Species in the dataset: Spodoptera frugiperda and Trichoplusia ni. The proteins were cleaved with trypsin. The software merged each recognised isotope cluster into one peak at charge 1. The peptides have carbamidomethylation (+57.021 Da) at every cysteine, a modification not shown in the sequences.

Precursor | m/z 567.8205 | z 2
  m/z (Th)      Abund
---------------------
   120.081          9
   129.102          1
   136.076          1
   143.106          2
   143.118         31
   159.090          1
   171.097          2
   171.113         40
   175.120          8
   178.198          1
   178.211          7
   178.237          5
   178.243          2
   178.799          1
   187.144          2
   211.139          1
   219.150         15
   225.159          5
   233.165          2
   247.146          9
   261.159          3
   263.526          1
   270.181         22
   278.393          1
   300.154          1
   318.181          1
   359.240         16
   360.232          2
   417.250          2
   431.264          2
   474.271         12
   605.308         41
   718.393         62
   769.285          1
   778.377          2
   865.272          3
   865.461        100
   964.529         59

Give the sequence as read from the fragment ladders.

The neutral mass is 1133.626 Da for the 2+ precursor at m/z 567.8205.

y ladder as read from the C-terminus, with water plus a proton (19.018) as the base:
y1 175.120: +156.102 = R
y3 359.240: +184.120 = a gap (could be A + L/I, in either order)
y4 474.271: +115.031 = D
y5 605.308: +131.037 = M
y6 718.393: +113.085 = L/I
y7 865.461: +147.068 = F
y8 964.529: +99.068 = V
Remainder from the last y ion to MH+: 170.10 = a gap (could be A + V, or G + L/I, in either order)

b series (read from the N-terminus; start 1.007, a proton):
b2 171.113: +170.106 = a gap (could be A + V, or G + L/I, in either order)
b3 270.181: +99.068 = V
b4 417.250: +147.069 = F

Reading, N- to C-terminus: [170.106 Da]VFLMD[184.120 Da]R (unresolved stretches are given as masses). Any L could be I.

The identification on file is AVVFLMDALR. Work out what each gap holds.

The gap of 170.106 is AV, calculated 170.106.
The gap of 184.120 is AL, calculated 184.121.
Calculated mass 1133.627 Da; observed 1133.626 Da.

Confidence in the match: 99%
Identified fragments: 175.120 y1; 359.240 y3; 474.271 y4; 605.308 y5; 718.393 y6; 865.461 y7; 964.529 y8; 171.113 b2; 270.181 b3; 417.250 b4; 143.118 a2; 219.150 int VF-CO; 233.165 int FL-CO; 247.146 int VF; 261.159 int FL; 300.154 int DAL; 360.232 int VFL; 120.081 immonium F